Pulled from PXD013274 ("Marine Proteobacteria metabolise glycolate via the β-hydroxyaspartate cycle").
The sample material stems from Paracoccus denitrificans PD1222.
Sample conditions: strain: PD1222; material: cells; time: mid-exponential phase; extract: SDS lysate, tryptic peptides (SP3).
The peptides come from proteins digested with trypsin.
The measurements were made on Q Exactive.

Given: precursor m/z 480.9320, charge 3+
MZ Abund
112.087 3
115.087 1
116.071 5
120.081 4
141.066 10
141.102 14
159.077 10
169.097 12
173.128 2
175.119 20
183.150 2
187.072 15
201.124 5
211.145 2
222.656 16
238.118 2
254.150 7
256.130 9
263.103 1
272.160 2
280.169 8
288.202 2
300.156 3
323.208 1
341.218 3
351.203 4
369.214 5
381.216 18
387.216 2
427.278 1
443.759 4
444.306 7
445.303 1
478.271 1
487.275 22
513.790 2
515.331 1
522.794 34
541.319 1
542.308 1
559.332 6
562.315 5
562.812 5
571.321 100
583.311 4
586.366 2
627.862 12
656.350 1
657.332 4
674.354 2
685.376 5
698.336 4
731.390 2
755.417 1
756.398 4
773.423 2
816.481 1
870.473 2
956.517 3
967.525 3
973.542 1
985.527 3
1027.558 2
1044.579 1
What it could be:
1. ADLPASLVDDLRR (confidence 0.99)
Modifications: none; Elemental formula: C61H105N19O21; Theoretical neutral mass: 1439.7732 Da; Cleavages seen: 11 of 12; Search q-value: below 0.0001; Neutral mass: 1439.774 Da
Labelled peaks: y1 175.119 | y3 444.306 | y3^2 222.656 | y4 559.332 | y4^2 280.169 | y5 674.354 | y6 773.423 | y6^2 387.216 | y7^2 443.759 | y8 973.542 | y8^2 487.275 | y9 1044.579 | y9^2 522.794 | y10^2 571.321 | y10^3 381.216 | y11^2 627.862 | y12^2 685.376 | b2 187.072 | b3 300.156 | y3-17 427.278 | y4-18 541.319 | y4-17 542.308 | y5-18 656.350 | y5-17 657.332 | y6-18 755.417 | y6-17 756.398 | y8-17 956.517 | y8-18^2 478.271 | y9-17 1027.558 | y9-18^2 513.790 | y10-18^2 562.315 | y10-17^2 562.812 | a2 159.077 | a3 272.160 | int PA-28 141.102 | int PA 169.097 | int SL-28 173.128 | int LP-28 183.150 | int SL 201.124 | int LP 211.145 | int PAS-18 238.118 | int PAS 256.130 | int LPAS 369.214 | int PASLVD 583.311 | imm. R-17 112.087